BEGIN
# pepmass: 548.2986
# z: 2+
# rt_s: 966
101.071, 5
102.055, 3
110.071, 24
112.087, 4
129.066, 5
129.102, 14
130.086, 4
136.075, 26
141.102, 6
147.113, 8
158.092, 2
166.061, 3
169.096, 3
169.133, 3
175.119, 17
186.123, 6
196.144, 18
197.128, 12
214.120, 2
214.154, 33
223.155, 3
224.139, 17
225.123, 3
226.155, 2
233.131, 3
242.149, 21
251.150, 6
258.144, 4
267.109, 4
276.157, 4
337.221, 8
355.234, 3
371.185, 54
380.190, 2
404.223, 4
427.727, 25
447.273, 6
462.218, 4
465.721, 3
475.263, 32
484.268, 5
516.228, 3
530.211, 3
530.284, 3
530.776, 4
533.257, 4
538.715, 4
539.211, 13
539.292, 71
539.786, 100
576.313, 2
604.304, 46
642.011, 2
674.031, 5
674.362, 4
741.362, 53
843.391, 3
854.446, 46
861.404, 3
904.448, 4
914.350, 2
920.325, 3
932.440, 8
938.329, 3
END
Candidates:
#1 QIIHEAQTR [0.99]
Calculated monoisotopic mass: 1094.5833 Da
Mass error: -0.6 ppm
Bond coverage: 7 of 8
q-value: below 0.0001
Taxon: Marchantia polymorpha
Observed mass: 1094.583 Da
Stretches of unproven order: Q7-T8
Labelled peaks:
101.071,a1
102.055,E immonium
110.071,H immonium
112.087,R-NH3 immonium
158.092,y1-NH3
175.119,y1
214.154,a2
223.155,internal-IH-CO
224.139,b2-H2O
225.123,b2-NH3
242.149,b2
251.150,internal-IH
267.109,internal-HE
337.221,b3-H2O
355.234,b3
371.185,y6 2+
380.190,internal-IHE
404.223,y3
427.727,y7 2+
475.263,y4
484.268,y8 2+
539.292,prec-H2O 2+
539.786,prec-NH3 2+
604.304,y5
674.362,b6-H2O
741.362,y6
854.446,y7
904.448,b8-NH3

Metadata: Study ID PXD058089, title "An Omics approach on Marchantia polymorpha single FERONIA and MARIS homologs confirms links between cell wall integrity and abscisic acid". Sample from Marchantia polymorpha. Experimental condition: run type: fraction series; material: thallus with rhizoids; pooled conditions: Tak-1, Tak-2, Mpfer-1, Mpmri-1; extract: strong cation exchange fractionation; fraction: SCX fraction 8. Digestion enzyme: trypsin. Setup: Q Exactive Plus, HCD.